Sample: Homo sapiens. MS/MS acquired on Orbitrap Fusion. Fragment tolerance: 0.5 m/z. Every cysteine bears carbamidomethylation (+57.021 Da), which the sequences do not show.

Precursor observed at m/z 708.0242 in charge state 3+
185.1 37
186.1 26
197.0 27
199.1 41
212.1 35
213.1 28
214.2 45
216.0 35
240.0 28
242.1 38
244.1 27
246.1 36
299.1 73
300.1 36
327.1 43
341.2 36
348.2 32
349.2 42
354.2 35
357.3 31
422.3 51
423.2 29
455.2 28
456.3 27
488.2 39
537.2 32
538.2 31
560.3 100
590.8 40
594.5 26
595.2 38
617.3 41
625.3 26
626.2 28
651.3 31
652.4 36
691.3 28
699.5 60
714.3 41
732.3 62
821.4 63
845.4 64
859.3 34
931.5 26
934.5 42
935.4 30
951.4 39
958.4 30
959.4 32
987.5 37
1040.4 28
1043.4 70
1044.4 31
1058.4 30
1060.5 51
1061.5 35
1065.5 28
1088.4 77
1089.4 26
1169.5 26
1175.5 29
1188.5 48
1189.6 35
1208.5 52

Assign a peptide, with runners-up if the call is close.
TPQQTSASQQMLNFPDK[Label:13C(6)15N(2)]GK[Label:13C(6)15N(2)]
Assignment confidence: 99%

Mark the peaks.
[(199.1, "b2"), (212.1, "y2"), (299.1, "a3"), (327.1, "b3"), (348.2, "y3"), (455.2, "b4"), (560.3, "y5"), (595.2, "b11 2+"), (625.3, "b6-H2O"), (626.2, "b6-NH3"), (651.3, "b12 2+"), (699.5, "b13-H2O 2+"), (714.3, "b7"), (821.4, "y7"), (934.5, "y8"), (935.4, "y8 isotope"), (1040.4, "b10-NH3"), (1065.5, "y9"), (1188.5, "b11"), (1189.6, "b11 isotope")]